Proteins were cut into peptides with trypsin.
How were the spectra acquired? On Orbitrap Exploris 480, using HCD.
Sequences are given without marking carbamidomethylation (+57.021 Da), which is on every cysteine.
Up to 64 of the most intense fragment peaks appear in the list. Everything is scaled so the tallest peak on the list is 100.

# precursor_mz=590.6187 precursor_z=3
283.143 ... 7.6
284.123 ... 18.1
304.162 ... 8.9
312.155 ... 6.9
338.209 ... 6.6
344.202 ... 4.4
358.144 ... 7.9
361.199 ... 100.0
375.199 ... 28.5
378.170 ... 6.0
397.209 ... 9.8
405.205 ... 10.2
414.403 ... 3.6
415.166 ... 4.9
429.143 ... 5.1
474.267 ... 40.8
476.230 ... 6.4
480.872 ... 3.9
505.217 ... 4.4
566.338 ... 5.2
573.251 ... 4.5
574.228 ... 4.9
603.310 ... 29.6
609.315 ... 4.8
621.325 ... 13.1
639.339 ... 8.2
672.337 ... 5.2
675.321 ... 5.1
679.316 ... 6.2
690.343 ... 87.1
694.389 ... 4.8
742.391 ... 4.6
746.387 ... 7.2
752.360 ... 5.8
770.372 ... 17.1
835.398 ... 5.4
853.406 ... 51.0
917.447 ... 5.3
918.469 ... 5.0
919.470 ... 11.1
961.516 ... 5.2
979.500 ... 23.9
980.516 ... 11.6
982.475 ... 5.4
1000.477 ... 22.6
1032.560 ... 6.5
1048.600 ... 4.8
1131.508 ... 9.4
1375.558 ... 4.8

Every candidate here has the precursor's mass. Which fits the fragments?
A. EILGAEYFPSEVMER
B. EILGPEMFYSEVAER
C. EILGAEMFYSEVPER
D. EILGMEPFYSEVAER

Answer: B, EILGPEMFYSEVAER. b and y ions matched in the spectrum: 2 for A, 12 for B, 2 for C and 10 for D.

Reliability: high, 99%
Annotation: y6 at 690.343, y7 at 853.406, y4 at 474.267, y5 at 603.310, y3 at 375.199, y8 at 1000.477, internal GPE at 284.123, b7 at 770.372, b6-H2O at 621.325, internal LGPE at 397.209, y9 at 1131.508, y2 at 304.162, b6 at 639.339, internal PEM at 358.144, b3-H2O at 338.209, y11²⁺ at 679.316, b7-H2O at 752.360, y8-H2O at 982.475, y7-H2O at 835.398, b8 at 917.447, y6-H2O at 672.337, internal GPEM at 415.166